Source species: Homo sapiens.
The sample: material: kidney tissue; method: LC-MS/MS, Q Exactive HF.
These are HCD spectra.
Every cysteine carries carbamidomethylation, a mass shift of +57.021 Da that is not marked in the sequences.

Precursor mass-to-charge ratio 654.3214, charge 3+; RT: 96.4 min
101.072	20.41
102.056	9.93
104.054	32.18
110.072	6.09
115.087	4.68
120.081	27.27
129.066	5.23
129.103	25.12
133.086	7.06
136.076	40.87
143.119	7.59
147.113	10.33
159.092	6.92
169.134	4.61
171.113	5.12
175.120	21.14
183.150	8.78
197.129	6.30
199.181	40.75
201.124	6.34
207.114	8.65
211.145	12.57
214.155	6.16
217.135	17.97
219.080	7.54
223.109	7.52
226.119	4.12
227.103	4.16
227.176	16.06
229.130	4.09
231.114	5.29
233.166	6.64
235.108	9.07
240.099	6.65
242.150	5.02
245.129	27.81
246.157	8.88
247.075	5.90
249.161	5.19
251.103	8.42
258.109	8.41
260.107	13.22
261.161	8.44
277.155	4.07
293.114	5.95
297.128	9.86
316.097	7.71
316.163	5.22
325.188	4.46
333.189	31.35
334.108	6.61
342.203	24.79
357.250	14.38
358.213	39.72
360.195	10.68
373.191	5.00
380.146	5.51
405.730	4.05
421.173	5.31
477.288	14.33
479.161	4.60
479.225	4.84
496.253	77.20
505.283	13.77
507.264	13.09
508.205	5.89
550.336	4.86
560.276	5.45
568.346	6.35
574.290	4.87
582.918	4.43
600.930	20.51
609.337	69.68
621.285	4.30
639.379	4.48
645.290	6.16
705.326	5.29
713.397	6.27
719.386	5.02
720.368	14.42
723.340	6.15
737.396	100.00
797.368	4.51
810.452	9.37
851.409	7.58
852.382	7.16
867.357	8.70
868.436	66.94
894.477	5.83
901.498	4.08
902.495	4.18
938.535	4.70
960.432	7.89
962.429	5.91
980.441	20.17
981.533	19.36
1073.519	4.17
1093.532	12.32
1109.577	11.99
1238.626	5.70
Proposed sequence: LLDMSYEQLMQLYSAR
Confidence: confident, 99%
Molecular formula: C86H137N21O27S2
Calculated mass: 1959.9434 Da
Matched intensity: 62%
Bond coverage: 13 of 15
Protein: Small ribosomal subunit protein uS19 (RPS15, P62841)
Taxon: Homo sapiens
Precursor neutral mass: 1959.942 Da
Residues the ladder does not order: M4-S5
Fragment ions:
| m/z | ion |
|---|---|
| 175.120 | y1 |
| 246.157 | y2 |
| 333.189 | y3 |
| 496.253 | y4 |
| 609.337 | y5 |
| 737.396 | y6 |
| 868.436 | y7 |
| 1109.577 | y9 |
| 1238.626 | y10 |
| 227.176 | b2 |
| 342.203 | b3 |
| 560.276 | b5 |
| 723.340 | b6 |
| 852.382 | b7 |
| 980.441 | b8 |
| 1093.532 | b9 |
| 229.130 | y2-NH3 |
| 316.163 | y3-NH3 |
| 479.225 | y4-NH3 |
| 719.386 | y6-H2O |
| 720.368 | y6-NH3 |
| 360.195 | y6-H2O²⁺ |
| 851.409 | y7-NH3 |
| 705.326 | b6-H2O |
| 962.429 | b8-H2O |
| 199.181 | a2 |
| 214.155 | QL-CO internal |
| 219.080 | MS internal |
| 223.109 | SY-CO internal |
| 240.099 | EQ-H2O internal |
| 242.150 | QL internal |
| 247.075 | DM internal |
| 249.161 | LY-CO internal |
| 251.103 | SY internal |
| 258.109 | EQ internal |
| 260.107 | MQ internal |
| 277.155 | LY internal |
| 293.114 | YE internal |
| 316.097 | DMS-H2O internal |
| 334.108 | DMS internal |
| 373.191 | QLM internal |
| 380.146 | SYE internal |
| 421.173 | YEQ internal |
| 508.205 | SYEQ internal |
| 101.072 | imm(Q) |
| 102.056 | imm(E) |
| 104.054 | imm(M) |
| 136.076 | imm(Y) |